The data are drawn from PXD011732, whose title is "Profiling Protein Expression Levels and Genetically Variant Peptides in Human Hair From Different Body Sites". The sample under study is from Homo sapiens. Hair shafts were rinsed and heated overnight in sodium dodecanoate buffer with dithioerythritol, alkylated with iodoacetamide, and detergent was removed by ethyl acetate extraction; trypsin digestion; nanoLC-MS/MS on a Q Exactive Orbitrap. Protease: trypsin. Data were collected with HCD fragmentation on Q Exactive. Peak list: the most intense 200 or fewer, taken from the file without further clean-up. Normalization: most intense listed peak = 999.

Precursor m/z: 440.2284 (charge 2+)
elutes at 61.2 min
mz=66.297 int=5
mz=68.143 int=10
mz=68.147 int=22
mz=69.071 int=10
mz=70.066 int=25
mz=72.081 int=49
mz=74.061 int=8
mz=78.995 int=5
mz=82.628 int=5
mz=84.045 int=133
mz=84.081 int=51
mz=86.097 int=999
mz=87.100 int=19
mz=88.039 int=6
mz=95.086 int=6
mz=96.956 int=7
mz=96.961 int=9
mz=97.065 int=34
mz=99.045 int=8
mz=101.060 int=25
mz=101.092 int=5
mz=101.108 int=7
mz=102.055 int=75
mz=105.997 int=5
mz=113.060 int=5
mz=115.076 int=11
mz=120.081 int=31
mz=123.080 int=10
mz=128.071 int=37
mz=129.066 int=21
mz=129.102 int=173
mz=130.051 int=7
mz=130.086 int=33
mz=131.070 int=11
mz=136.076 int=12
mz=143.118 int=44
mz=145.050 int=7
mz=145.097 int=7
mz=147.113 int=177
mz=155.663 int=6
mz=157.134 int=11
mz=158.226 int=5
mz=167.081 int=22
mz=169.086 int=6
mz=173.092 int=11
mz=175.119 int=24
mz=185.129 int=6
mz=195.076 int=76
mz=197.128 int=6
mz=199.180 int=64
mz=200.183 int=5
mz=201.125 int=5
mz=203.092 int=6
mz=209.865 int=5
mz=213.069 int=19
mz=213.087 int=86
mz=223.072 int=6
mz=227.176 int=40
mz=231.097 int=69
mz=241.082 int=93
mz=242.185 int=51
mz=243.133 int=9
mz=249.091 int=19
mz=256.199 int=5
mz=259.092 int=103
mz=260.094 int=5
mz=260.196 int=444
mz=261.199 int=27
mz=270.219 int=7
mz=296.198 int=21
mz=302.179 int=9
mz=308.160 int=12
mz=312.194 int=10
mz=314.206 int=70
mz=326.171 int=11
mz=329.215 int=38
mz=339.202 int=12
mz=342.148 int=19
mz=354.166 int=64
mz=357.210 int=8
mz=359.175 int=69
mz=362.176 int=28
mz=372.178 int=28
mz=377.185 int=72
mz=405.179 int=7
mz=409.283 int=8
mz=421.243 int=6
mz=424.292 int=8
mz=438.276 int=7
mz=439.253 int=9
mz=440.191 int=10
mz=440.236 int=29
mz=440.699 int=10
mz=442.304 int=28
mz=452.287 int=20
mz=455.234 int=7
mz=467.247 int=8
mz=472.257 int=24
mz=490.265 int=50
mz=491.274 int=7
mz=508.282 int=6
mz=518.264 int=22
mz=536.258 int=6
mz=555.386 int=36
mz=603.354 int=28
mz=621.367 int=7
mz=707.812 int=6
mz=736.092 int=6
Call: EEIM[Oxidation]TLK
Estimated probability: 0.45
Other contenders: EELM[Oxidation]TIK 0.45
Leucine and isoleucine cannot be told apart here.
Observed mass: 878.442 Da
Peak identities, assuming the first: 74.061 [imm(T)] | 84.045 [imm(E-H2O)] | 84.081 [imm(K-NH3)] | 86.097 [imm(L/I)] | 87.100 [imm(L/I) M+1] | 101.108 [imm(K)] | 102.055 [a1] | 129.102 [y1-H2O] | 130.086 [y1-NH3] | 147.113 [y1] | 231.097 [a2] | 241.082 [b2-H2O] | 242.185 [y2-H2O] | 243.133 [EI internal] | 249.091 [M[Oxidation]T internal] | 259.092 [b2] | 260.094 [b2 M+1] | 260.196 [y2] | 261.199 [y2 M+1] | 302.179 [y5-H2O++] | 354.166 [b3-H2O] | 362.176 [IM[Oxidation]T internal] | 372.178 [b3] | 490.265 [y4-H2O] | 508.282 [y4] | 603.354 [y5-H2O] | 621.367 [y5]